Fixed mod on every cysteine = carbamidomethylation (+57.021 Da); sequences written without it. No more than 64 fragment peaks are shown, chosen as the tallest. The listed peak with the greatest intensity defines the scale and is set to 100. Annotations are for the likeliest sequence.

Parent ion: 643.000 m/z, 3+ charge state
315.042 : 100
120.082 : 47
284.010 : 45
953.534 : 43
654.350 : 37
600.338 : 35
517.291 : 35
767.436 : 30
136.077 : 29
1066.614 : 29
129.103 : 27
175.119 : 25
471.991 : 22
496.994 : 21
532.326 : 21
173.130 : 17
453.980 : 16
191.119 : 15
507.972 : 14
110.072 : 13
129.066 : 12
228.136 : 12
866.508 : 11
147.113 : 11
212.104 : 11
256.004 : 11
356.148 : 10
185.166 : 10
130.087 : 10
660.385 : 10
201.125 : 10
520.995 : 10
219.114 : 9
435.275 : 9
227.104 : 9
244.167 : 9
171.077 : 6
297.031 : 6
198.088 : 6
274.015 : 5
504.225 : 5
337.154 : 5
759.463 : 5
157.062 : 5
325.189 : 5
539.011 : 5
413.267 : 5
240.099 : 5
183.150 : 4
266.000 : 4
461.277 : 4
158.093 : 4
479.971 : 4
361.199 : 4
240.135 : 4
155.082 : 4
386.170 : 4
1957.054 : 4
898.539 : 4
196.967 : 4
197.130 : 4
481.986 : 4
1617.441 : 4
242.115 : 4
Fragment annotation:
175.119	y1
361.199	y2
517.291	y4
654.350	y5
767.436	y6
866.508	y7
953.534	y8
1066.614	y9
129.066	b2
158.093	y1-NH3
198.088	b3-H2O
386.170	b5-H2O
110.072	Imm-H
Best candidate: AGSSTADGNVLSVLHGVWR selected as M+1 75% or AGSSTADGN[Deamidated]VLSVLHGVWR 15%
Measured neutral mass: 1925.978 Da (M+1 peak)

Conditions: The material is from Homo sapiens. Peptides were generated by digestion with trypsin. Peptide fragmentation: HCD.